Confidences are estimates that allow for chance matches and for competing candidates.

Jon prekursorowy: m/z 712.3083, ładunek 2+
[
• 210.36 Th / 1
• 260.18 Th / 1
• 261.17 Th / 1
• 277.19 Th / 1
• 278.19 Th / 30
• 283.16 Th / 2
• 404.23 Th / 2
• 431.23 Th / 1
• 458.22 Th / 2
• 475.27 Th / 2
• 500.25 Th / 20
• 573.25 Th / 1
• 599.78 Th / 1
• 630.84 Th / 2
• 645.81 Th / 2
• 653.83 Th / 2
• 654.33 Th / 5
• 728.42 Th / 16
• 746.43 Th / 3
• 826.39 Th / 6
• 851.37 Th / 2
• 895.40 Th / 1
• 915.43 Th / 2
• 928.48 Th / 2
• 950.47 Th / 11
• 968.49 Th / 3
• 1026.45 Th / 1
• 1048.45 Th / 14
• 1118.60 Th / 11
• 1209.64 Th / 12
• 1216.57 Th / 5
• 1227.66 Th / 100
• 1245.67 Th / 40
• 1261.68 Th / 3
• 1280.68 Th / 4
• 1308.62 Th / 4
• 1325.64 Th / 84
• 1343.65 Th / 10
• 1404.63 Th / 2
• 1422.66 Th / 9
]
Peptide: HR(+6)MS(ph)PGVAGS(ph)PR(+6)
Posterior probability: 99%
Also possible: n/a
Modified residues: a heavy SILAC label on R2, phosphorylation on S4, phosphorylation on S10 and a heavy SILAC label on R12 | Elemental formula: C39[13C]12H88N20O21P2S | Calculated monoisotopic mass: 1422.6031 Da | Precursor error: -0.8 ppm | Intensity explained: 25% | Bond coverage: 4 of 11 | From protein: Nuclear receptor coactivator 2 (NCOA2, Q15596) | Location: 490-501 | Protein's organism: Homo sapiens | Stretches of unproven order: H1-M3, P5-V7, A8-S10, P11-R12
Marked peaks: {"260.18": "y2-H2O", "261.17": "y2-NH3", "278.19": "y2", "283.16": "b2-NH3", "404.23": "y4-H3PO4", "431.23": "b3", "475.27": "y5-H3PO4", "500.25": "b4-H3PO4", "573.25": "y5", "654.33": "b6-H3PO4", "728.42": "y8-H3PO4", "826.39": "y8", "851.37": "b7", "1026.45": "y10-H3PO4", "1048.45": "b10-H3PO4"}

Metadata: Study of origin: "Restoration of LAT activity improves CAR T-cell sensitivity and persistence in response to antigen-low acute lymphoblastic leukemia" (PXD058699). Sampled organism(s): Homo sapiens. The proteins underwent trypsin digestion. Instrument of acquisition: Q Exactive HF-X. Fragments with a clear isotope pattern were recalculated as singly charged ions.